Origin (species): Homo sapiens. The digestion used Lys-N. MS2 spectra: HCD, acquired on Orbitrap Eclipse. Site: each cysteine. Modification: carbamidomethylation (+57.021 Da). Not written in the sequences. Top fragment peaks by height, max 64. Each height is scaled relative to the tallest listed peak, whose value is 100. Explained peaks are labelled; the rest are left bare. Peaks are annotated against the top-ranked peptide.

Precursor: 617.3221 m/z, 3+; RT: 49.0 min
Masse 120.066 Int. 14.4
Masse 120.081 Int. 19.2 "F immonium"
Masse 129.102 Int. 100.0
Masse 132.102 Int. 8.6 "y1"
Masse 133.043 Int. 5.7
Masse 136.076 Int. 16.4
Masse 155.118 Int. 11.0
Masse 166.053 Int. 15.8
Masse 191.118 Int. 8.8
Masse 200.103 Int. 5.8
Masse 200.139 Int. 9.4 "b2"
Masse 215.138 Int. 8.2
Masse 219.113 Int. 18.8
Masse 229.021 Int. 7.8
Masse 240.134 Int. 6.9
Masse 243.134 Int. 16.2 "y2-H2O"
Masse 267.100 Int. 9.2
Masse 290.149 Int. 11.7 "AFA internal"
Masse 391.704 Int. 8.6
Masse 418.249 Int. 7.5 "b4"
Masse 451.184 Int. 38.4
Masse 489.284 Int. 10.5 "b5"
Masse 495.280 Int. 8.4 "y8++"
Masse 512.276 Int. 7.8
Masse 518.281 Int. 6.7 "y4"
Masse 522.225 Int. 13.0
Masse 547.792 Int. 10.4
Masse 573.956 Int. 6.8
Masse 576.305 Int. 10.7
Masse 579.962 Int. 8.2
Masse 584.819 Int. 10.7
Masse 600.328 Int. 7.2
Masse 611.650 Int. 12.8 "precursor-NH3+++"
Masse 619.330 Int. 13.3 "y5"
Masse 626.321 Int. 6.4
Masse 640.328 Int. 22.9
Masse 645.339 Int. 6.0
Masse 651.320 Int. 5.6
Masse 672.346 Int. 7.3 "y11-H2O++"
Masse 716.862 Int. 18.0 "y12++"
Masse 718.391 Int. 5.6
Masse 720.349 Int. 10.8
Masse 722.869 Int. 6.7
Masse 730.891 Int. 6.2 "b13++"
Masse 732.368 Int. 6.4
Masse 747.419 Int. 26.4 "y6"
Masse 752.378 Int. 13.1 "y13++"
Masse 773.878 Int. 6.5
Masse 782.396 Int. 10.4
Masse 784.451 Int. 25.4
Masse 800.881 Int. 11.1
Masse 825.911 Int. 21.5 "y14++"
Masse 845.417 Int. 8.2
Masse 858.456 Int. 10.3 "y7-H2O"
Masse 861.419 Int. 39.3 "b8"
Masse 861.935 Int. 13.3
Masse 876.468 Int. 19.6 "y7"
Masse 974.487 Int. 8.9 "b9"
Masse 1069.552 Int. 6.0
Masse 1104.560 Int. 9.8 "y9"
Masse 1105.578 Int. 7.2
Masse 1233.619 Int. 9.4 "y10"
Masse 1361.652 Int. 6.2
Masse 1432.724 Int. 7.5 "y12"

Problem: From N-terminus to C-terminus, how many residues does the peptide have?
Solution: A total of 16 residues.

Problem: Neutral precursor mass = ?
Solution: Take the m/z, subtract 1.00728, multiply what remains by 3, and you get 1848.944 Da.

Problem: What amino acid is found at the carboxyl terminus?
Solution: Leucine or isoleucine (L/I).

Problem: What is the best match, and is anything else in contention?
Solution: KAFAAQEDLEKTKEEL
Confidence: secure
Lower-ranked matches: -

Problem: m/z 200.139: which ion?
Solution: The peak at m/z 200.139 is b2: the first 2 residues (KA), charge 1+.

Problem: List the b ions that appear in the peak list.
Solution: b2, b4, b5, b8, b9 and b13.

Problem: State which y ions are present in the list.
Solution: y1, y4, y5, y6, y7, y8, y9, y10, y12, y13 and y14.

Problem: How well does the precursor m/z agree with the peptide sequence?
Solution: m/z calculated: 617.3229. Resulting error: -1.3 ppm.